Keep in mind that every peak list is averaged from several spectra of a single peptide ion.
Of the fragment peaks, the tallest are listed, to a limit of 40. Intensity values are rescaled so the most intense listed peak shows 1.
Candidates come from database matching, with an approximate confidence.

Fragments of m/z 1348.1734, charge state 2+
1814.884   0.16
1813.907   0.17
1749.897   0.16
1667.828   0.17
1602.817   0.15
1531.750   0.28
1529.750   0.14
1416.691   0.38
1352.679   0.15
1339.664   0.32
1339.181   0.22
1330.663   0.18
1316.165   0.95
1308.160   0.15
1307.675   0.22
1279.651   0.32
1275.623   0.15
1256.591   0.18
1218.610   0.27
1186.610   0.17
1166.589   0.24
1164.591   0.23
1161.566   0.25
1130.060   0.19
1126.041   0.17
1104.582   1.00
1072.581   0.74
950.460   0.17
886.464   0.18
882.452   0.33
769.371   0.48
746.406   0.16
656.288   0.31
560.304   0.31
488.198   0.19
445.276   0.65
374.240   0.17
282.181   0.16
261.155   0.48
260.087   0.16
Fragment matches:
261.16	y2 +NK
374.24	y3 +I
445.28	y4 +A
560.30	y5 +D
746.41	y7 +SV
950.46	y9 +GM[Oxidation]
1164.59	y11 +TL
1529.75	y14 +LHD
1813.91	y16 +FH
1104.58	y20++
1218.61	y22++ +ID
260.09	b3 +SGD
488.20	b5 +ID
656.29	b7 +PA
769.37	b8 +I
882.45	b9 +I
1166.59	b11 +FH
1279.65	b12 +L
1531.75	b14 +HD
1126.04	b21++
1161.57	b22++ +A
886.46	y9-CH4SO
1352.68	y13-CH4SO
1602.82	y15-CH4SO
1749.90	y16-CH4SO
1072.58	y20-CH4SO++
1316.17	prec-CH4SO++
1339.18	prec-H2O++
1339.66	prec-NH3++
282.18	PAI internal
1814.88	y16 iso1
Proposed peptide: SGDIDPAIIFHLHDTLGM[Oxidation]SVDAINK 0.99
Elemental formula: C118H187N31O39S; Calculated monoisotopic mass: 2694.3323 Da; Explained intensity: 84%; Cleavages seen: 14 of 24; From protein: Acetate kinase (ackA, P0A6A3); Residues the ladder does not order: S1-D3, I4-D5, P6-A7, F10-H11, H13-D14, T15-L16, G17-M18, S19-V20, N24-K25

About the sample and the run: The analysed material came from Escherichia coli. Fragmentation type: HCD.